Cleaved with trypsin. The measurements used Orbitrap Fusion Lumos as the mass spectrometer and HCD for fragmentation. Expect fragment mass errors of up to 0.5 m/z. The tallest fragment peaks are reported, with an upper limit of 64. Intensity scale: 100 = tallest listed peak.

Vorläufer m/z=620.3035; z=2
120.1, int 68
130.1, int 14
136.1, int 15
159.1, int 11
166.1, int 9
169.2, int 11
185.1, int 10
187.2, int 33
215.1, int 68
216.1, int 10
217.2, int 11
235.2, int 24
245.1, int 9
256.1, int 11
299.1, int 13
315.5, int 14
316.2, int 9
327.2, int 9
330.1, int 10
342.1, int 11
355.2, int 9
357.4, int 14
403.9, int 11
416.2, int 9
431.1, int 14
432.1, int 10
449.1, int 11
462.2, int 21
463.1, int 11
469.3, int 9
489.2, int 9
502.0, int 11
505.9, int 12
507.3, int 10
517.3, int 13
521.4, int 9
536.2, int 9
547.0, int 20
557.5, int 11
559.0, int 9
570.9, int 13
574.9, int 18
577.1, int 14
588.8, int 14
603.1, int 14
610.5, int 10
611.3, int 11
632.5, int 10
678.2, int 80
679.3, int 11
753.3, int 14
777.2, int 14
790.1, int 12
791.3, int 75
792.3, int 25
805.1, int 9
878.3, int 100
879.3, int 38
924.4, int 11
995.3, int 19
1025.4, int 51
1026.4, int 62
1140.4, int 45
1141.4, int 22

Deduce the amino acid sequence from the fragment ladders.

The neutral mass calculated from the precursor m/z 620.3035 and charge 2+ is 1238.592 Da.

y ladder, read from the C-terminal end, beginning with water plus a proton (19.018):
y? 299.1: +280.1 = a gap, left open
y? 462.2: +163.1 = Y
y? 577.1: +114.9 = D
y? 678.2: +101.1 = T
y? 791.3: +113.1 = L/I
y? 878.3: +87.0 = S
y? 1025.4: +147.1 = F
y? 1140.4: +115.0 = D
Last y ion to MH+: 99.2 = V

Reading from the N-terminal end, the b series starts at a proton (1.007):
b2 215.1: +214.1 = a mass that would fit D + V, or L/I + T
b4 449.1: +234.0 = a mass that would fit A + Y, or F + S, or H + P, or M(+15.99) + S

Partial sequence: VDFSLTDY{280.1}. Any L could be I.

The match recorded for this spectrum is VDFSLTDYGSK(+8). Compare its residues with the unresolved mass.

- GSK(+8): calculated 280.163, observed 280.1
Calculated mass 1238.591 Da; observed 1238.592 Da.

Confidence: 0.99
Fragment matches:
120.1: imm(F)
187.2: a_2+
215.1: b_2+
299.1: y_3+
431.1: b_4-H2O+
449.1: b_4+
462.2: y_4+
570.9: y_10++
577.1: y_5+
611.3: p-H2O++
678.2: y_6+
679.3: y_6+ isotope
791.3: y_7+
792.3: y_7+ isotope
878.3: y_8+
879.3: y_8+ isotope
1025.4: y_9+
1140.4: y_10+
1141.4: y_10+ isotope